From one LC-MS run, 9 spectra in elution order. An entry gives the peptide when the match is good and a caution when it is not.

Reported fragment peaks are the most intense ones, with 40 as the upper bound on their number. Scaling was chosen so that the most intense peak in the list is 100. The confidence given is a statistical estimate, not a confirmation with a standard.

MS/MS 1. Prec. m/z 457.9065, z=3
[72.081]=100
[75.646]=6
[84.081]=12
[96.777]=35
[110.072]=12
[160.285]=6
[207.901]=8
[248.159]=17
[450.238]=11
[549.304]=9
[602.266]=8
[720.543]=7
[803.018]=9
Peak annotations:
248.159,y2
450.238,y4
549.304,y5
72.081,imm(V)
84.081,imm(K-NH3)
110.072,imm(H)
Top candidate: VQNHSGVTVAMTK, 0.90
Modified residues: none | Elemental formula: C57H98N18O19S | Monoisotopic mass: 1370.6976 Da | Mass error: +0.0 ppm

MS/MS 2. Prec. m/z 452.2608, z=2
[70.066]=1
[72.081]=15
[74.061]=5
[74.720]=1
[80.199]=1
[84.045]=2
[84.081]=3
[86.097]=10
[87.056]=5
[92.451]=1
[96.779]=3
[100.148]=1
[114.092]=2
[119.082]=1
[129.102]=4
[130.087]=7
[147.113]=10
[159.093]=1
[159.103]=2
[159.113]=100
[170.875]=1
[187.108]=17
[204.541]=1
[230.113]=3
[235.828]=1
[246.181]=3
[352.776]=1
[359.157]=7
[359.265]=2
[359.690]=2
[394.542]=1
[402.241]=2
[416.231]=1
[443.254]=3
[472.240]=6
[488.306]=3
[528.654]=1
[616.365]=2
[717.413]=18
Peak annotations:
147.113,y1
246.181,y2
359.265,y3
488.306,y4
616.365,y5
717.413,y6
187.108,b2
129.102,y1-H2O
130.087,y1-NH3
159.113,a2
443.254,precursor-H2O 2+
230.113,int TQ
359.157,int TQE
472.240,int TQEI
72.081,imm(V)
74.061,imm(T)
84.045,imm(E-H2O)
84.081,imm(K-NH3)
86.097,imm(L/I)
Top candidate: SVTQEIVK, 0.99
Modified residues: none | Elemental formula: C39H70N10O14 | Monoisotopic mass: 902.5073 Da | Mass error: -0.3 ppm

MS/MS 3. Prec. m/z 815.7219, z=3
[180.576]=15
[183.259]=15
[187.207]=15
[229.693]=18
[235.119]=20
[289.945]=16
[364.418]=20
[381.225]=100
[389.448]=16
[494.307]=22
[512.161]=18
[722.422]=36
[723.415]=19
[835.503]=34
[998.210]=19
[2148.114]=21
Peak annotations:
381.225,y3
494.307,y4
722.422,y6
835.503,y7
235.119,int PH
Top candidate: GMM(+15.99)TTVHSYTNDQQILDLPHK, 0.35; else GM(+15.99)MTTVHSYTNDQQILDLPHK, 0.25
The doubt is over which residue is modified.

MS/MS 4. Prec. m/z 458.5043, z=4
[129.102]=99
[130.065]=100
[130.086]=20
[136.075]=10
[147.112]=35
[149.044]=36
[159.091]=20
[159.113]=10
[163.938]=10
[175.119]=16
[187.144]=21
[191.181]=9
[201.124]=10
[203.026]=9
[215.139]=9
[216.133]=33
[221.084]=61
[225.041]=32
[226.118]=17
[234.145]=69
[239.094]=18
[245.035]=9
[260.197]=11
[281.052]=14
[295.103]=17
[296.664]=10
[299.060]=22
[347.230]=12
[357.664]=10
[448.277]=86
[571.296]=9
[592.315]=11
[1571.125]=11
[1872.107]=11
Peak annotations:
147.112,y1
234.145,y2
347.230,y3
448.277,y4
129.102,y1-H2O
130.086,y1-NH3
226.118,b2-H2O
216.133,a2
159.091,imm(W)
Top candidate: KDTKDPQIGWTLTLSK, 0.90
Modified residues: none | Elemental formula: C82H135N21O26 | Monoisotopic mass: 1829.9887 Da | Mass error: -0.3 ppm

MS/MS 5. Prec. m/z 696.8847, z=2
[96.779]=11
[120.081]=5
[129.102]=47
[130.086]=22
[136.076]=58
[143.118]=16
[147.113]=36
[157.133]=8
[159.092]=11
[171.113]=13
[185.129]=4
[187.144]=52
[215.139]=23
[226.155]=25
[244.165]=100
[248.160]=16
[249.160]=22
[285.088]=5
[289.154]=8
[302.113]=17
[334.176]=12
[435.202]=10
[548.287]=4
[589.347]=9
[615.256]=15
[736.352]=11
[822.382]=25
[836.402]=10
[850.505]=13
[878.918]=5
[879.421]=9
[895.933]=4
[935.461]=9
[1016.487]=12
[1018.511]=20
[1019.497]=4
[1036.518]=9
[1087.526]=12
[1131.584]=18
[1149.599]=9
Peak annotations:
147.113,y1
244.165,y2
850.505,y8
302.113,b2
836.402,b7
935.461,b8
1036.518,b9
1149.599,b10
129.102,y1-H2O
130.086,y1-NH3
226.155,y2-H2O
1018.511,b9-H2O
1019.497,b9-NH3
1131.584,b10-H2O
159.092,imm(W)
Top candidate: WDLQHGVVTIPK, 0.99
Modified residues: none | Elemental formula: C65H101N17O17 | Monoisotopic mass: 1391.7561 Da | Mass error: -0.9 ppm

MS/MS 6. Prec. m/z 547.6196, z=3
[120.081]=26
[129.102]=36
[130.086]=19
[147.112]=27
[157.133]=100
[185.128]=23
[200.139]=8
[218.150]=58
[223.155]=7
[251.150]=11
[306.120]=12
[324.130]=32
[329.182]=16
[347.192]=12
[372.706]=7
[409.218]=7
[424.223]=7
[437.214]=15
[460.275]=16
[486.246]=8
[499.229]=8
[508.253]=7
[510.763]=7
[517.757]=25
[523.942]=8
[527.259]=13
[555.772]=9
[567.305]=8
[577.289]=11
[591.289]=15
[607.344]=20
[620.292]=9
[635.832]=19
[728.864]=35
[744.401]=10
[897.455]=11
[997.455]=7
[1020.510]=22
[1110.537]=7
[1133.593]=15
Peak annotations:
147.112,y1
218.150,y2
347.192,y3
460.275,y4
607.344,y5
744.401,y6
372.706,y6 2+
1020.510,y8
510.763,y8 2+
1133.593,y9
567.305,y9 2+
635.832,y10 2+
728.864,y12 2+
486.246,y12 3+
523.942,y13 3+
185.128,b2
508.253,b5
897.455,b8
517.757,b9 2+
591.289,b10 2+
129.102,y1-H2O
130.086,y1-NH3
200.139,y2-H2O
329.182,y3-H2O
157.133,a2
223.155,int HL-CO
251.150,int HL
306.120,int GEH-H2O
324.130,int GEH
437.214,int LGEH
527.259,int EHLF
120.081,imm(F)
Top candidate: ALGEHLFEHFIEAK, 0.99
Modified residues: none | Elemental formula: C77H113N19O21 | Monoisotopic mass: 1639.8358 Da | Mass error: +0.7 ppm

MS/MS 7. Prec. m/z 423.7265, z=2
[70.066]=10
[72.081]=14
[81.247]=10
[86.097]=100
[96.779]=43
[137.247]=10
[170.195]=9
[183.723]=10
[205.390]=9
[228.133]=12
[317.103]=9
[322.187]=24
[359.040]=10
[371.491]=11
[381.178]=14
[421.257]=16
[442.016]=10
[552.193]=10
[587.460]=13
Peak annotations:
322.187,y2
421.257,y3
228.133,int LN
72.081,imm(V)
86.097,imm(L/I)
Top candidate: (-17.03)-QSLNVFR, 0.90
Modified residues: cyclisation to pyroglutamate on the N-terminus | Elemental formula: C38H59N11O11 | Monoisotopic mass: 845.4396 Da | Mass error: -1.3 ppm

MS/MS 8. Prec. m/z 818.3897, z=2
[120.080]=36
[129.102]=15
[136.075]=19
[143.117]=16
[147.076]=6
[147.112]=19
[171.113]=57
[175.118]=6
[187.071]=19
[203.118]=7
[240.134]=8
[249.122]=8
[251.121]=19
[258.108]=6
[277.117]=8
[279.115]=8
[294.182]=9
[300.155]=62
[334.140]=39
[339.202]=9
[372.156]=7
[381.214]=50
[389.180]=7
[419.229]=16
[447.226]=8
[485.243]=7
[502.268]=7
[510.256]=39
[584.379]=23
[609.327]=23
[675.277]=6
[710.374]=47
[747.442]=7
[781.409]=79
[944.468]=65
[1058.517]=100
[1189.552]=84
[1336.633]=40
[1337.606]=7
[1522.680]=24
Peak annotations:
147.112,y1
294.182,y2
381.214,y3
510.256,y4
609.327,y5
710.374,y6
781.409,y7
944.468,y8
1058.517,y9
1189.552,y10
1336.633,y11
1522.680,y13
171.113,b2
300.155,b3
447.226,b4
129.102,y1-H2O
675.277,b6-NH3
143.117,a2
419.229,a4
187.071,int GE
249.122,int EF-CO
251.121,int FM-CO
277.117,int EF
279.115,int FM
334.140,int GEF
120.080,imm(F)
136.075,imm(Y)
Top candidate: IGEFMNYATVESFK, 0.99
Modified residues: none | Elemental formula: C75H110N16O23S | Monoisotopic mass: 1634.7650 Da | Mass error: -0.1 ppm

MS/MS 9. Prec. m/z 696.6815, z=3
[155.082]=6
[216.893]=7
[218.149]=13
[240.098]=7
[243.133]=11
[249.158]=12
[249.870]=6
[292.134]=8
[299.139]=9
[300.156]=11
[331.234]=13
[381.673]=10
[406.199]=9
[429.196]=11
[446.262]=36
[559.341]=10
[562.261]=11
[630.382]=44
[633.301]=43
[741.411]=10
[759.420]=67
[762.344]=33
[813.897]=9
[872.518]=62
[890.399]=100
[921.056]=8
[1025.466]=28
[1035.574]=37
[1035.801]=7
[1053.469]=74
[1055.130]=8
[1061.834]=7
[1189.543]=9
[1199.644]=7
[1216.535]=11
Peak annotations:
218.149,y2
331.234,y3
446.262,y4
559.341,y5
630.382,y6
759.420,y7
872.518,y8
1035.574,y9
562.261,b4
633.301,b5
762.344,b6
381.673,b6 2+
890.399,b7
1053.469,b8
1216.535,b9
741.411,y7-H2O
1025.466,a8
243.133,int LE
300.156,int AID
406.199,int YLE
429.196,int EAID
Top candidate: RFEEAEQYYLEAIDIAK, 0.99
Modified residues: none | Elemental formula: C95H142N22O31 | Monoisotopic mass: 2087.0211 Da | Mass error: +0.7 ppm

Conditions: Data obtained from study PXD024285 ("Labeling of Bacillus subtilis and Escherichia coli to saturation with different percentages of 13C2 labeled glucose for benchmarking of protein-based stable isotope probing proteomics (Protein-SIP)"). The study's record names Escherichia coli and Bacillus subtilis subsp. subtilis 6051-HGW. The sample: strain: ATCC 6051; material: cells; medium: Bacillus minimal medium with glucose; treatment: glucose-2-13C labeling; dose: 0% 13C2 glucose (natural abundance). Digestion was done with trypsin. For these measurements the instrument was Q Exactive Plus and fragmentation was done by HCD.